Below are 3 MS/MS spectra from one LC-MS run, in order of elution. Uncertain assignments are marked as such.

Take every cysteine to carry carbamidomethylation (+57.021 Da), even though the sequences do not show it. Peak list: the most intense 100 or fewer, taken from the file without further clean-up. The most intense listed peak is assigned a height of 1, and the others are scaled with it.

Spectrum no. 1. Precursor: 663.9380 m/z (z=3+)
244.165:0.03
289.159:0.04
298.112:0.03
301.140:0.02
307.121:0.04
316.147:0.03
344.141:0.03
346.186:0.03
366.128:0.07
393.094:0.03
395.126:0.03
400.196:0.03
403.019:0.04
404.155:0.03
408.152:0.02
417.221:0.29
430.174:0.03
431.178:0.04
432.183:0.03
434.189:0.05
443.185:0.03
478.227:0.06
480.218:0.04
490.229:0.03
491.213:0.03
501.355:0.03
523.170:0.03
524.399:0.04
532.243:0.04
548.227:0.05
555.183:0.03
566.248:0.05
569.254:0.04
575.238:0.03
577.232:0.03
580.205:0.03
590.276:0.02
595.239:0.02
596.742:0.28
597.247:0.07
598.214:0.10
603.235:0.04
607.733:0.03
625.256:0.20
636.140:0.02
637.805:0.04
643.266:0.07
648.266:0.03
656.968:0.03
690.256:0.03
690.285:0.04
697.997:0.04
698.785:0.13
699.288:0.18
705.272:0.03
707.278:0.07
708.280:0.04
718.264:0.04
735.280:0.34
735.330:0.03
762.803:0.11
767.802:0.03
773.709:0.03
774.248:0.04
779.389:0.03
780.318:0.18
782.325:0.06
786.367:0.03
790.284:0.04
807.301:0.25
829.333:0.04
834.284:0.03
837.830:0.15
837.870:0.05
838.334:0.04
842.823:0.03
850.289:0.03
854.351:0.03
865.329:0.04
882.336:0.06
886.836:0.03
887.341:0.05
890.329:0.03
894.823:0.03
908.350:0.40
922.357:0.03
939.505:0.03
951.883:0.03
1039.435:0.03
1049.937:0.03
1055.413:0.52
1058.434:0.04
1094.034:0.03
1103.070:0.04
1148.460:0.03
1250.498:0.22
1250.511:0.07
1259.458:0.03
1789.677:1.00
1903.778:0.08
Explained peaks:
y_2: 289.159
b_3: 316.147
internal-LDD: 344.141
y_3: 346.186
y_4-17: 400.196
y_7(2+): 404.155
y_4: 417.221
b_4: 431.178
y_5: 532.243
y_10(2+): 596.742
y_10(2+) 13C: 597.247
y_11(2+): 625.256
y_12(2+): 698.785
y_12(2+) 13C: 699.288
y_13(2+): 780.318
y_7-17: 790.284
y_7: 807.301
y_14(2+): 837.830
y_14(2+) 13C: 838.334
y_15-17(2+): 886.836
y_15-17(2+) 13C: 887.341
y_8-18: 890.329
y_8: 908.350
y_16(2+): 951.883
y_9: 1055.413
y_15: 1789.677
Likeliest peptide: SLDDYFGHFTCDDAGNR [near certain, 99%]
Mass error: -1.9 ppm
Share of listed intensity explained: 55%
Residues the ladder does not order: C11-D12, N16-R17

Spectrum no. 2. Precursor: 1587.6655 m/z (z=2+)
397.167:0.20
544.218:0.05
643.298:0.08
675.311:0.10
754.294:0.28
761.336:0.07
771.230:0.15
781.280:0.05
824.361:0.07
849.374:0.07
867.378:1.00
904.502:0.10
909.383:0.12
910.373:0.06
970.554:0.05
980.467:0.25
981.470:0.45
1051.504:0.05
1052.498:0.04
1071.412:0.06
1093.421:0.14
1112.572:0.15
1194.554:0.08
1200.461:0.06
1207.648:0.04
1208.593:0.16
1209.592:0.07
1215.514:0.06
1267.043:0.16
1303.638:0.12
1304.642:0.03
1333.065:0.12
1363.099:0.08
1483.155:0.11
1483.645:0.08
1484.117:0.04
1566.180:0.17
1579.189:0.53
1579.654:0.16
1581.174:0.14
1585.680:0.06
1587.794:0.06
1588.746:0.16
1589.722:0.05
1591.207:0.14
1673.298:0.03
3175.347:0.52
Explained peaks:
b_4: 397.167
b_8: 754.294
b_9-18: 849.374
b_9: 867.378
y_8: 909.383
b_10: 980.467
b_11: 1051.504
b_14-18: 1303.638
b_14-18 13C: 1304.642
p-17(2+): 1579.189
Likeliest peptide: (pyro)-QVDAGGDQIIAGVNMYDDIFCSNM(ox)DANNK [toss-up, 40%]; else (pyro)-QVDAGGDQIIAGVNM(ox)YDDIFCSNMDANNK [long shot, 20%]; else something unlisted [toss-up, 40%]

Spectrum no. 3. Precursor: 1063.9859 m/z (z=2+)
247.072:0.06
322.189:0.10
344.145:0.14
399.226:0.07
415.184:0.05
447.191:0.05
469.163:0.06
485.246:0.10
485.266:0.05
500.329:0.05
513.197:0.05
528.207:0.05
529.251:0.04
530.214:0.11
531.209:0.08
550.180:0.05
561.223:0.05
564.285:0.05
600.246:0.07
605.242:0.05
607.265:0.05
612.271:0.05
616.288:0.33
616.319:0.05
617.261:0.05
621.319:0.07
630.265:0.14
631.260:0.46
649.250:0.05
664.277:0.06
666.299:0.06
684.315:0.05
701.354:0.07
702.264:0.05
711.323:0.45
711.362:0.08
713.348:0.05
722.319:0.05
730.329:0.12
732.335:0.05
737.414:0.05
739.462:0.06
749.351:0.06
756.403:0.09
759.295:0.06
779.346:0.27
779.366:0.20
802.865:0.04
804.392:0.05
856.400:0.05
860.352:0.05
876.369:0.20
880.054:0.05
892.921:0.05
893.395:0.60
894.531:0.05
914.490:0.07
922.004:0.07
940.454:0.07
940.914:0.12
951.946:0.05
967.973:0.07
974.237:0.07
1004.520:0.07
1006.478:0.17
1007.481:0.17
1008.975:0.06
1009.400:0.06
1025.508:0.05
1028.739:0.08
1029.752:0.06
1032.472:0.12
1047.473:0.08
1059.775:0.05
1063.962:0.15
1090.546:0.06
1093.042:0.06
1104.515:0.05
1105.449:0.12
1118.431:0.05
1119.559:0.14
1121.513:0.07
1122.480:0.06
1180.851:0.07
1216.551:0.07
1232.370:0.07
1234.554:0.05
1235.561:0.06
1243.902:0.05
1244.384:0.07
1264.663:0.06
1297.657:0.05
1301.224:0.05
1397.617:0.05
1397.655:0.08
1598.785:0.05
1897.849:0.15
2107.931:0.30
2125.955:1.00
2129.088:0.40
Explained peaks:
y_2: 322.189
b_3: 344.145
b_4: 415.184
internal-DTVM: 447.191
y_3: 485.246
b_5: 530.214
internal-YMYF: 605.242
y_4: 616.288
b_6: 631.260
b_7: 730.329
y_5: 779.346
y_6-17: 876.369
y_6: 893.395
y_15-18(2+): 940.914
y_7: 1006.478
y_7 13C: 1007.481
y_8: 1119.559
b_11-18: 1216.551
b_11: 1234.554
b_11 13C: 1235.561
y_10: 1397.655
Likeliest peptide: DLDADTVMM(ox)LINYMYFR [toss-up, 50%]; else DLDADTVM(ox)MLINYMYFR [toss-up, 50%]

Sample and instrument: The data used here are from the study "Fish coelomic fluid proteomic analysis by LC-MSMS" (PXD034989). Digestion of the proteins employed trypsin. Mass spectrometer: timsTOF Pro.